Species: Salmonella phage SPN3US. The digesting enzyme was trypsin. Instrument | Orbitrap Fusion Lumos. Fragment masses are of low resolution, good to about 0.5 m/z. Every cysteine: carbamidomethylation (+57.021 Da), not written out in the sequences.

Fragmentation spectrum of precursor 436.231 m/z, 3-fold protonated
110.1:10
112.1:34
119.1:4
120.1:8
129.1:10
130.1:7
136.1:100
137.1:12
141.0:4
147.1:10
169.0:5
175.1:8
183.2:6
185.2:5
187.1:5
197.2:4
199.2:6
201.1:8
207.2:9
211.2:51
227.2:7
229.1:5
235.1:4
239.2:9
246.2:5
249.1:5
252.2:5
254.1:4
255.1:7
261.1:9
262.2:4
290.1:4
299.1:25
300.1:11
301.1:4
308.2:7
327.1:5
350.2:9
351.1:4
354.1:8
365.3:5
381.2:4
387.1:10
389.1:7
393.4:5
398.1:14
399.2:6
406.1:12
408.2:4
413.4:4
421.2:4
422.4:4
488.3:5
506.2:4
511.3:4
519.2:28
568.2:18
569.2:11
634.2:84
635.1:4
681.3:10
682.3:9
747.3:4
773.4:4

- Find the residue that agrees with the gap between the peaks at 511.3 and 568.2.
  Delta = 56.9; match: glycine (G) (residue mass 57.0).

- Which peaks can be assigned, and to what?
    136.1 immonium Y
  299.1 a2
  568.2 y5
  398.1 y3 or b3
  129.1 y1-H2O
  147.1 y1
  681.3 y6
  110.1 immonium H
  261.1 y2
  327.1 b2
  511.3 y4

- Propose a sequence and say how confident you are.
  YYADLLGLHNK [99%]